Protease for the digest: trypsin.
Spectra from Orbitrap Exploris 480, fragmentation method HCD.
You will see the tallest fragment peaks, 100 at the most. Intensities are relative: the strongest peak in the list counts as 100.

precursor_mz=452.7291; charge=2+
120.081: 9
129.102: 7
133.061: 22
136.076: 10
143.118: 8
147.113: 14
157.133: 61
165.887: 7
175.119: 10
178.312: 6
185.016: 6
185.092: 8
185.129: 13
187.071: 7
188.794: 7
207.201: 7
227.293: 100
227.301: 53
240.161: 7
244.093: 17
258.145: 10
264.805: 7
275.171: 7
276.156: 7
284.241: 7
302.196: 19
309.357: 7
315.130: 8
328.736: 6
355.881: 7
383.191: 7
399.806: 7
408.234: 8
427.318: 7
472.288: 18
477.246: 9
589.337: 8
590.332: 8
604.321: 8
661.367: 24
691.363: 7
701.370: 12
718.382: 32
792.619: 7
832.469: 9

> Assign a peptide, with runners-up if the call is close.
- DQALW(+15.99)QK [fairly high, 90%]

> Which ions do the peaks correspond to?
129.102 → y1-H2O
147.113 → y1
244.093 → b2
258.145 → y2-NH3
275.171 → y2
315.130 → b3
477.246 → y3
590.332 → y4
661.367 → y5

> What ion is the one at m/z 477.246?
Ion: y3. m/z: 477.246. Corresponds to the last 3 residues (WQK), charge 1+.